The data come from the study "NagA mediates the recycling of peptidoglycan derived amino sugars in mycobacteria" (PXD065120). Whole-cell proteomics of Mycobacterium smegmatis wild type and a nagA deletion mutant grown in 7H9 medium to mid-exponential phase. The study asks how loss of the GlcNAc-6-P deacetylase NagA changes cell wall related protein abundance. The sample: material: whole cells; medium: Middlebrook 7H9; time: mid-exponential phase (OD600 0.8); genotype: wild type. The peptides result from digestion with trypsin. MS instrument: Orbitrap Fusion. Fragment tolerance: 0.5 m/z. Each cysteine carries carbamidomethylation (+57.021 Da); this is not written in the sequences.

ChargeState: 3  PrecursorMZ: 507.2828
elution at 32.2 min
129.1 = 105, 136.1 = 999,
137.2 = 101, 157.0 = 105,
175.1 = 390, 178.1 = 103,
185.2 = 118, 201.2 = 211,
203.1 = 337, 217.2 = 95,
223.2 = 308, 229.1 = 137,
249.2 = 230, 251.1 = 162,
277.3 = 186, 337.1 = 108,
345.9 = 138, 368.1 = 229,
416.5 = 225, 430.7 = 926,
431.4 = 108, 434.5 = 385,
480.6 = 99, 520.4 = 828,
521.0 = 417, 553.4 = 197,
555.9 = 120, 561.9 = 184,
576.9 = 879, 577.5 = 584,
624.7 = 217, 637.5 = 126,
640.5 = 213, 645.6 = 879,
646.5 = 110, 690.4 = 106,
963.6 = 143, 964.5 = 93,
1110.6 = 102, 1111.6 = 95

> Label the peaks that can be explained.
y1-H2O: 157.0
y1: 175.1
a2: 203.1
y2-NH3: 229.1
b3: 368.1
y12^3: 430.7
y8^2: 434.5
b9-H2O^2: 480.6
y10^2: 520.4
y11^2: 576.9
y6: 640.5
y12^2: 645.6

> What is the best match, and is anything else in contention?
TEHLGDRAPIALAR
Reliability: 0.99

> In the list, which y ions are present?
y1, y6, y8, y10, y11 and y12.

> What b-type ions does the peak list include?
b3.